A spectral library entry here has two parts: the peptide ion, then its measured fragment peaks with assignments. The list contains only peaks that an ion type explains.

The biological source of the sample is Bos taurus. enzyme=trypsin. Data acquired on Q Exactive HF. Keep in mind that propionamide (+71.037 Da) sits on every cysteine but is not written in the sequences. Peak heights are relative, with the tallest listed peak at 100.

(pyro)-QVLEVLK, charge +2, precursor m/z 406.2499
72.081 13 Imm-V
84.081 8 Imm-K-NH3
86.097 100 Imm-L/I
129.102 10 y1-H2O
130.086 10 y1-NH3
147.113 30 y1
183.113 45 a2
201.123 10 int(EV-CO)
211.107 5 b2
229.118 22 int(EV)
260.196 27 y2
301.199 6 y5^2+
324.192 5 b3
342.201 10 int(VLE)
488.307 34 y4
601.396 17 y5
Probability correct: 0.98

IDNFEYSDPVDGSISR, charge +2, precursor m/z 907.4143
136.075 12 Imm-Y
229.118 16 b2
230.076 9 int(DN)
234.122 9 int(NF-CO)
262.118 8 int(NF)
277.120 10 int(FE)
343.161 25 b3
519.288 50 y5
634.314 13 y6
830.431 100 y8
945.475 13 y9
1032.485 34 y10
1195.545 38 y11
1324.609 15 y12
1325.602 19 y12 13C
Probability correct: 0.99

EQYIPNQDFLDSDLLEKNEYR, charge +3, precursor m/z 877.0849
212.102 8 int(PN)
240.098 25 b2-H2O
258.108 35 b2
338.181 10 y2
340.159 10 int(PNQ)
403.161 31 b3-H2O
421.171 30 b3
455.187 13 int(PNQD)
581.266 8 y4
709.362 8 y5
838.404 12 y6
942.944 4 y15^2+
951.496 5 y7
999.975 7 y16^2+
1039.497 4 y17-H2O^2+
1039.982 10 y17-NH3^2+
1048.498 100 y17^2+
1064.568 9 y8
1105.043 8 y18^2+
1186.571 5 y19^2+
1266.631 13 y10
1381.642 12 y11
1494.737 7 y12
1641.804 7 y13
1756.829 7 y14
Probability correct: 0.99